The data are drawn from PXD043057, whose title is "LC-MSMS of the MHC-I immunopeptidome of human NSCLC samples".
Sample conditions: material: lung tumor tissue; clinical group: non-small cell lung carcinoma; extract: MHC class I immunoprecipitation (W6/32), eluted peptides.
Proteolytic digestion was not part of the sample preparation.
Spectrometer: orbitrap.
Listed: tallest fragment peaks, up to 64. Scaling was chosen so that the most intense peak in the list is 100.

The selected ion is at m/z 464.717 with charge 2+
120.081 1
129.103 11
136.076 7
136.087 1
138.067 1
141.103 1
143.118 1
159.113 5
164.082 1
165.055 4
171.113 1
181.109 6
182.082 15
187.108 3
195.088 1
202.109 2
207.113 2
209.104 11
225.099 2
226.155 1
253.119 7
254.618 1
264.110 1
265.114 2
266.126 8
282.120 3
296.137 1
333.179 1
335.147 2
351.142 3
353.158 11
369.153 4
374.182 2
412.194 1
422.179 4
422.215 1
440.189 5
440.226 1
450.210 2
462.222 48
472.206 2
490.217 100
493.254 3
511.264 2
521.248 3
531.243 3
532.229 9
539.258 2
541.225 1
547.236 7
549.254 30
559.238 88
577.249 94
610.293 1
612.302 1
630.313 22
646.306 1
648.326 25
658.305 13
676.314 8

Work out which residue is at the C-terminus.
Tyrosine, symbol Y.

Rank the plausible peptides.
#1 HASGHSVAY (99%)

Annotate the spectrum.
imm Y at 136.076, int VA-CO at 143.118, int SV-CO at 159.113, int VA at 171.113, a2+ at 181.109, y1+ at 182.082, int SV at 187.108, int GH at 195.088, b2+ at 209.104, int HS at 225.099, y2+ at 253.119, int SGH-H2O at 264.110, int SGH at 282.120, b3+ at 296.137, b4-H2O+ at 335.147, b4+ at 353.158, int SGHS at 369.153, b8++ at 374.182, a5+ at 462.222, b5-H2O+ at 472.206, b5+ at 490.217, a6+ at 549.254, b6-H2O+ at 559.238, b6+ at 577.249, a7+ at 648.326, b7-H2O+ at 658.305, b7+ at 676.314

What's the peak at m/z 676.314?
That's b7+ at m/z 676.314, in other words the first 7 residues (HASGHSV), charge 1+.

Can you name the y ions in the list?
y1 and y2.

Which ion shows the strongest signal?
The peak at m/z 490.217 is b5+: the first 5 residues (HASGH), charge 1+.